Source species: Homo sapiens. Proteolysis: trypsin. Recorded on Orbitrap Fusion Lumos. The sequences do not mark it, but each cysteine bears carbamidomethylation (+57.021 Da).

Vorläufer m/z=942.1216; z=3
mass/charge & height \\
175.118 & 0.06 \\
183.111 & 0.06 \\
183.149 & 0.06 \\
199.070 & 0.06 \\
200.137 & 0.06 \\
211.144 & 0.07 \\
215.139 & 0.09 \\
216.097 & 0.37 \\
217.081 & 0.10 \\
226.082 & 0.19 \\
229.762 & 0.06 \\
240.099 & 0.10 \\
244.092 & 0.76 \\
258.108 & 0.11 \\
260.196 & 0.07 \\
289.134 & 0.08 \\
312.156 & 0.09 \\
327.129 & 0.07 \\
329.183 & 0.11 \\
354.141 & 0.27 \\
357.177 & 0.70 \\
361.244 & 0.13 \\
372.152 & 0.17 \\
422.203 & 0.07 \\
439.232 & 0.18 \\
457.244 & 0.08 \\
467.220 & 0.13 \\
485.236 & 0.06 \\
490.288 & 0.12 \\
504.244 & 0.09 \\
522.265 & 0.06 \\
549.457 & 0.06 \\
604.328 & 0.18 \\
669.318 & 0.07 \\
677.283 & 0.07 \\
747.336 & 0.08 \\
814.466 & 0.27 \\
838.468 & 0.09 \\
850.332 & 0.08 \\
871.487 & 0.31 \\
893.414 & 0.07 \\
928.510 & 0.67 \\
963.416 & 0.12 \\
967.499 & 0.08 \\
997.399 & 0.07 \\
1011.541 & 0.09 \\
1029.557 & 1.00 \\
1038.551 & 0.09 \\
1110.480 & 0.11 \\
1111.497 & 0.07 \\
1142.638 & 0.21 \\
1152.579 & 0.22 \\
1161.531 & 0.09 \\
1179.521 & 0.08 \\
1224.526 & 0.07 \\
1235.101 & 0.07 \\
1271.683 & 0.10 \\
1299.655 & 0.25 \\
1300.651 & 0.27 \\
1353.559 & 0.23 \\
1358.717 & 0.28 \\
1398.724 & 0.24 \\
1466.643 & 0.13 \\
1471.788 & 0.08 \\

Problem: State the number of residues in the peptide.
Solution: The peptide is 25 residues long.

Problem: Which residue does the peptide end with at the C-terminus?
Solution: Residue: lysine (K).

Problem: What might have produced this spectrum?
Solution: NELFTDSECKEISEITGGPINETLK
Match confidence: 0.99

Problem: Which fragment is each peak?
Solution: 260.196 y2 +LK; 361.244 y3 +T; 490.288 y4 +E; 604.328 y5 +N; 814.466 y7 +PI; 871.487 y8 +G; 928.510 y9 +G; 1029.557 y10 +T; 1142.638 y11 +I; 1271.683 y12 +E; 1358.717 y13 +S; 1471.788 y14 +I; 244.092 b2 +NE; 357.177 b3 +L; 504.244 b4 +F; 1224.526 b10; 1353.559 b11 +E; 677.283 b11++; 1466.643 b12 +I; 1011.541 y10-H2O; 226.082 b2-H2O; 216.097 a2; 329.183 a3; 183.149 int(PI-CO); 199.070 int(TD-H2O); 211.144 int(PI); 215.139 int(IT); 217.081 int(TD); 289.134 int(CK)
Probably co-isolated: EQNIVFNAETYSNLIK [z=2] - 258.108 b2; 372.152 b3; 485.236 b4; 838.468 y7; 1038.551 y9; 1299.655 y11; 1398.724 y12